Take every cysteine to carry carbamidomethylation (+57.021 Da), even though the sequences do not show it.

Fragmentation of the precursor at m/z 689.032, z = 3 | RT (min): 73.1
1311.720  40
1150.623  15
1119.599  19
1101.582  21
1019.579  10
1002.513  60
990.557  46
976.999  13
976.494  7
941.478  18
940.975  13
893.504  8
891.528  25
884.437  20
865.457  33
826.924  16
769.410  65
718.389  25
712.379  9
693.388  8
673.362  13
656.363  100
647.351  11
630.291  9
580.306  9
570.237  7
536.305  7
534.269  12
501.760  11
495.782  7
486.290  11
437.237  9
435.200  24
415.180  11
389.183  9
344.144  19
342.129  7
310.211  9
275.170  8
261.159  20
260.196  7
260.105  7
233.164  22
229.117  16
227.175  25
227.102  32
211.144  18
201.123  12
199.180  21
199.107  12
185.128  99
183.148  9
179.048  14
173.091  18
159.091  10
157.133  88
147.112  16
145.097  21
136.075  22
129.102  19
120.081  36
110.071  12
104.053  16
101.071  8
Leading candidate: IALDDPEPLVHFALVCGAK
Estimated confidence: firm, 99%
Next best: none in contention
Chemical formula: C94H149N23O27S
Monoisotopic mass: 2064.0714 Da
Explained intensity: 71%
Bonds covered: 15 of 18
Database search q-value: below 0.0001
Precursor neutral mass: 2064.074 Da
Order taken from the database: P6-E7, P8-L9, G17-A18
Fragment ions: 110.07: imm(H); 120.08: imm(F); 129.10: y1-H2O; 147.11: y1; 157.13: a2; 183.15: internal PL-CO; 185.13: b2; 199.11: internal PE-CO; 201.12: y2-NH3; 211.14: internal PL; 227.10: internal PE; 229.12: internal LD; 260.11: internal VC; 275.17: y3; 310.21: internal PLV; 342.13: internal DPE; 344.14: internal LDD; 415.18: internal ALDD; 435.20: y4; 437.24: internal PEPL; 501.76: y9++; 534.27: y5; 536.31: internal PEPLV; 647.35: y6; 656.36: y12++; 673.36: internal PEPLVH; 718.39: y7; 769.41: y14++; 826.92: y15++; 865.46: y8; 884.44: y16++; 940.98: y17++; 941.48: y17++ isotope; 976.49: y18++; 977.00: y18++ isotope; 1002.51: y9; 1101.58: y10; 1311.72: y12

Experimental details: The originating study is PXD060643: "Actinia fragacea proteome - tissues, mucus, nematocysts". Organism of origin: Actinia fragacea. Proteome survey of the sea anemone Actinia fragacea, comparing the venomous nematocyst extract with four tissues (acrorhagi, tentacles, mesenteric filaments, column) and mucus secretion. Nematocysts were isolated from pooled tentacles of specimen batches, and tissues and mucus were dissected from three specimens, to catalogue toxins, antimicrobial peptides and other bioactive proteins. The sample: material: nematocysts; extract: SDT buffer protein extract, trypsin digest. Cleavage enzyme: trypsin. MS instrument: Q Exactive HF.